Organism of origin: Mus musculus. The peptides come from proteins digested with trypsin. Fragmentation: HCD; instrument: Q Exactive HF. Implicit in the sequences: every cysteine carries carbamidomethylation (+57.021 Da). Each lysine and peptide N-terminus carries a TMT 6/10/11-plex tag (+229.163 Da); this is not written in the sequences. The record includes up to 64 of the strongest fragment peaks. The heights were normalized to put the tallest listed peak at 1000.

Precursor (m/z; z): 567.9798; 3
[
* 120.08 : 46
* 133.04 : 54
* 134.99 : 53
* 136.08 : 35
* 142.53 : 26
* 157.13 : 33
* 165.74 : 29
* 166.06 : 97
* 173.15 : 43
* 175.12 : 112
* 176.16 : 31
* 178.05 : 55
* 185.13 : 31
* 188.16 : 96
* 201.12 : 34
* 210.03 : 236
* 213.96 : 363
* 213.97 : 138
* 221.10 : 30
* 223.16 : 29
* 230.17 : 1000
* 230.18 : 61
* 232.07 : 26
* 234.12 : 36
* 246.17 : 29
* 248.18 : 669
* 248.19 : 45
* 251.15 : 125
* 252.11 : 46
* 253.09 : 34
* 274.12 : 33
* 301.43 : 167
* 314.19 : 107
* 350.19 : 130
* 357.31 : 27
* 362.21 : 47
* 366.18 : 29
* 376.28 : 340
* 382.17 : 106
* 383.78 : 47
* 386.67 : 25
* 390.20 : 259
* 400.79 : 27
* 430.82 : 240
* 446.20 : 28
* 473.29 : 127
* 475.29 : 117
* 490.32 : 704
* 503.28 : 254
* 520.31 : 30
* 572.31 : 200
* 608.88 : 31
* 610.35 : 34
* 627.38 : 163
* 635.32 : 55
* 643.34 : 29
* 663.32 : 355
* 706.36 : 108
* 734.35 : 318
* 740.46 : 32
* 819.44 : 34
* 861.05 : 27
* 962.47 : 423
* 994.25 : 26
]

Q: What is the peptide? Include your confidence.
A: CLCAIDIHNK, 99%

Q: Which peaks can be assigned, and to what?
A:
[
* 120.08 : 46 [n/a]
* 133.04 : 54 [imm. C(cam)]
* 134.99 : 53 [n/a]
* 136.08 : 35 [n/a]
* 142.53 : 26 [n/a]
* 157.13 : 33 [internal AI-CO]
* 165.74 : 29 [n/a]
* 166.06 : 97 [n/a]
* 173.15 : 43 [n/a]
* 175.12 : 112 [n/a]
* 176.16 : 31 [n/a]
* 178.05 : 55 [n/a]
* 185.13 : 31 [internal AI]
* 188.16 : 96 [n/a]
* 201.12 : 34 [n/a]
* 210.03 : 236 [n/a]
* 213.96 : 363 [n/a]
* 213.97 : 138 [n/a]
* 221.10 : 30 [n/a]
* 223.16 : 29 [internal IH-CO]
* 230.17 : 1000 [intact tag]
* 230.18 : 61 [n/a]
* 232.07 : 26 [internal CA]
* 234.12 : 36 [n/a]
* 246.17 : 29 [n/a]
* 248.18 : 669 [n/a]
* 248.19 : 45 [n/a]
* 251.15 : 125 [internal IH]
* 252.11 : 46 [internal HN]
* 253.09 : 34 [n/a]
* 274.12 : 33 [internal LC]
* 301.43 : 167 [n/a]
* 314.19 : 107 [y3++]
* 350.19 : 130 [n/a]
* 357.31 : 27 [n/a]
* 362.21 : 47 [a1]
* 366.18 : 29 [internal DIH]
* 376.28 : 340 [y1]
* 382.17 : 106 [n/a]
* 383.78 : 47 [n/a]
* 386.67 : 25 [n/a]
* 390.20 : 259 [b1]
* 400.79 : 27 [n/a]
* 430.82 : 240 [n/a]
* 446.20 : 28 [n/a]
* 473.29 : 127 [y2-NH3]
* 475.29 : 117 [a2]
* 490.32 : 704 [y2]
* 503.28 : 254 [b2]
* 520.31 : 30 [y7++]
* 572.31 : 200 [n/a]
* 608.88 : 31 [n/a]
* 610.35 : 34 [y3-NH3]
* 627.38 : 163 [y3]
* 635.32 : 55 [a3]
* 643.34 : 29 [n/a]
* 663.32 : 355 [b3]
* 706.36 : 108 [a4]
* 734.35 : 318 [b4]
* 740.46 : 32 [y4]
* 819.44 : 34 [n/a]
* 861.05 : 27 [n/a]
* 962.47 : 423 [b6]
* 994.25 : 26 [n/a]
]

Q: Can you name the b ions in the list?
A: b1, b2, b3, b4 and b6.